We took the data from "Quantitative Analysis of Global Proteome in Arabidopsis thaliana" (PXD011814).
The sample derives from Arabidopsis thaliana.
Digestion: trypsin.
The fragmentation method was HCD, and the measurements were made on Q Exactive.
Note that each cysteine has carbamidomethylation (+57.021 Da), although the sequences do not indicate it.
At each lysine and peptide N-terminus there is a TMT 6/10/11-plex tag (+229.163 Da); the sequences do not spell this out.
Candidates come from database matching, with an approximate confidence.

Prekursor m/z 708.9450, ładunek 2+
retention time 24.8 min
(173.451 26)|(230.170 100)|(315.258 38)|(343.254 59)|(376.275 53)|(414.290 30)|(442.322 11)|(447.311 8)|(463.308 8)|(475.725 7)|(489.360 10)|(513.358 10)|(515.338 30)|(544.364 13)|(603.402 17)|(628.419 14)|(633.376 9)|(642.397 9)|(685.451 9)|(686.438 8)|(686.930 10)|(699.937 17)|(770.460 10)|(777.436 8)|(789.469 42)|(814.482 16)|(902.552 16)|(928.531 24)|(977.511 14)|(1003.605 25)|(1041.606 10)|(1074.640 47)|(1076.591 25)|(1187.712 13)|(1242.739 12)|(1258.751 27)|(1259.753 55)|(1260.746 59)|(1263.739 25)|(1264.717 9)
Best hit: IATIGENIK, confident, 99%
Modified residues: only the fixed ones
Molecular formula: C58[13C]8H115N13[15N]2O18
Calculated mass: 1415.8754 Da
Mass error: +0.1 ppm
Matched intensity: 60%
Bonds covered: 8 of 8
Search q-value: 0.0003
Order taken from the database: none
Fragment annotation: 376.275 is y1 | 489.360 is y2 | 603.402 is y3 | 789.469 is y5 | 902.552 is y6 | 1003.605 is y7 | 1074.640 is y8 | 343.254 is b1 | 414.290 is b2 | 515.338 is b3 | 628.419 is b4 | 685.451 is b5 | 814.482 is b6 | 928.531 is b7 | 1041.606 is b8 | 315.258 is a1 | 699.937 is prec-H2O^2 | 230.170 is cleaved tag